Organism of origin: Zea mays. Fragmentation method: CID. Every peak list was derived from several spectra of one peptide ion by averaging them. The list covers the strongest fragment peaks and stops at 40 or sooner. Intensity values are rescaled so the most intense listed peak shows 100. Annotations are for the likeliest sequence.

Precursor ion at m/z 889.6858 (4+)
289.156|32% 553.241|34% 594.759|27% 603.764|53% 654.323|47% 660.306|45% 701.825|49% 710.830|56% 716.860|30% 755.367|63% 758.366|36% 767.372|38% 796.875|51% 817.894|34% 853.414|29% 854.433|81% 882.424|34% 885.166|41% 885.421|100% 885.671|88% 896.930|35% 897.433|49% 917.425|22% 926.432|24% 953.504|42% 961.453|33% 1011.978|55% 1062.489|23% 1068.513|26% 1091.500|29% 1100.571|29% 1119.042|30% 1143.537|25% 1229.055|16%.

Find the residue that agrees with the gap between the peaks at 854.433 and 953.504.
The difference is 99.071, which corresponds to valine (V), residue mass 99.068.

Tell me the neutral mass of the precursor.
Taking the proton mass 1.00728 off the m/z and then multiplying by 4 gives 3554.714 Da.

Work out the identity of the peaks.
y2 = 289.16; y5 = 654.32; y6 = 755.37; y7 = 854.43; y8 = 953.50; y9 = 1100.57; y12++ = 716.86; y13++ = 796.88; y14++ = 853.41; y15++ = 896.93; y16++ = 961.45; y17++ = 1011.98; y18++ = 1068.51; y19++ = 1119.04; b9++ = 553.24; b10++ = 603.76; b11++ = 660.31; b12++ = 710.83; b13++ = 767.37; b14++ = 817.89; b15++ = 882.42; b18++ = 1062.49; b10-H2O++ = 594.76; b12-H2O++ = 701.83; b13-H2O++ = 758.37; b16-NH3++ = 917.43; precursor-H2O++++ = 885.17; precursor-NH3++++ = 885.42; precursor-NH3++++ isotope = 885.67; y15++ isotope = 897.43

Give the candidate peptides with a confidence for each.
{"KGDDLFYEHTLTLTESLC(cam)GFQFVVTHLDNR": 0.99}

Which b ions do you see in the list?
b9, b10, b11, b12, b13, b14, b15 and b18.

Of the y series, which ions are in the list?
y2, y5, y6, y7, y8, y9, y12, y13, y14, y15, y16, y17, y18 and y19.

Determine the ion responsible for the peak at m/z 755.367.
You are looking at y6 at m/z 755.367, which corresponds to the last 6 residues (THLDNR), charge 1+.

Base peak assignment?
The signal at m/z 885.421 is annotated precursor-NH3++++: the whole peptide after loss of ammonia.